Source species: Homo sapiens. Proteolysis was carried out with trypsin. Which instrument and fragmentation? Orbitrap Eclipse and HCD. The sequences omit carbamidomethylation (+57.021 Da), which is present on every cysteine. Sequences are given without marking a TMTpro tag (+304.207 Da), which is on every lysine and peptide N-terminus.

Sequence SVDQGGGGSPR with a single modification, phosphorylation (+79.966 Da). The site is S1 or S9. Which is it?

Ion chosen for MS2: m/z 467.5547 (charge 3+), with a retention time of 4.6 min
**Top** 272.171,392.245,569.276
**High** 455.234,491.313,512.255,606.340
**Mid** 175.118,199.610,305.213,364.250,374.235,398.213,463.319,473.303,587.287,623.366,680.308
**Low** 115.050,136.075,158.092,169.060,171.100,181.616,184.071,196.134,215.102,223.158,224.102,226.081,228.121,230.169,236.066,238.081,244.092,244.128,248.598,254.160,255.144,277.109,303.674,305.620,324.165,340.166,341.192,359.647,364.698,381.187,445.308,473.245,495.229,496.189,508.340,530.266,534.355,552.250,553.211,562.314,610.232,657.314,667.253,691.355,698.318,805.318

On the basis of b1 at 392.245, b2 at 491.313 and b3 at 606.340, the site that fits is S9, not S1. The modified site is S9, giving SVDQGGGGS(+79.97)PR.

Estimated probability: 99%
Identified fragments:
m/z 175.12: y1
m/z 272.17: y2
m/z 496.19: y4
m/z 248.60: y4(2+)
m/z 553.21: y5
m/z 277.11: y5(2+)
m/z 610.23: y6
m/z 305.62: y6(2+)
m/z 667.25: y7
m/z 392.25: b1
m/z 491.31: b2
m/z 606.34: b3
m/z 158.09: y1-NH3
m/z 254.16: y2-H2O
m/z 255.14: y2-NH3
m/z 341.19: y3-H3PO4
m/z 171.10: y3-H3PO4(2+)
m/z 398.21: y4-H3PO4
m/z 199.61: y4-H3PO4(2+)
m/z 455.23: y5-H3PO4
m/z 228.12: y5-H3PO4(2+)
m/z 512.26: y6-H3PO4
m/z 569.28: y7-H3PO4
m/z 473.30: b2-H2O
m/z 364.25: a1
m/z 463.32: a2
m/z 115.05: internal-GG
m/z 215.10: internal-VD
m/z 244.09: internal-DQ
m/z 305.21: whole tag